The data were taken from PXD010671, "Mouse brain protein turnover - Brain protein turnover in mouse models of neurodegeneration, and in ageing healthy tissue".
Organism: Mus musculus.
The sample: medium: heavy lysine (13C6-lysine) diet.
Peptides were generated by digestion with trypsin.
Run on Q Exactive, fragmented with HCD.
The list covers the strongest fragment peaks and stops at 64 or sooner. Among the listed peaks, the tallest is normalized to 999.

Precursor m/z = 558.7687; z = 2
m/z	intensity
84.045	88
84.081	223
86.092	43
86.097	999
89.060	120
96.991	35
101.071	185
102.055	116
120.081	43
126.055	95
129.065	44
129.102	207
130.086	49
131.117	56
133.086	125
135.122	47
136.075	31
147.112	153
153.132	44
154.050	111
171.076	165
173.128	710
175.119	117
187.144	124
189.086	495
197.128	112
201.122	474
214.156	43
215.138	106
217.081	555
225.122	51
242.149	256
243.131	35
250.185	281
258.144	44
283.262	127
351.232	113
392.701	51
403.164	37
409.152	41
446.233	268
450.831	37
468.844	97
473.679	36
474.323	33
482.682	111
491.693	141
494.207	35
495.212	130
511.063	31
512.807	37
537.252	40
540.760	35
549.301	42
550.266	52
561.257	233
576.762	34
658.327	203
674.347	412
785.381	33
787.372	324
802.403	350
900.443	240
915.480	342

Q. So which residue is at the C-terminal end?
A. Lysine, written K.

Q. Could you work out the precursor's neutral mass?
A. M = (m/z − 1.00728) × 2 = 1115.523 Da.

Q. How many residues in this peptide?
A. 9 amino acid residues.

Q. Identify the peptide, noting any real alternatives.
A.
1. SEIEC(cam)FTPK(+6)	0.99

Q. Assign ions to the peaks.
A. 84.045 Imm-E-H2O, 86.097 Imm-L/I, 102.055 Imm-E, 120.081 Imm-F, 135.122 y1-H2O, 153.132 y1, 189.086 a2, 217.081 b2, 250.185 y2, 351.232 y3, 403.164 int IEC(cam), 409.152 int C(cam)FT, 658.327 y5, 787.372 y6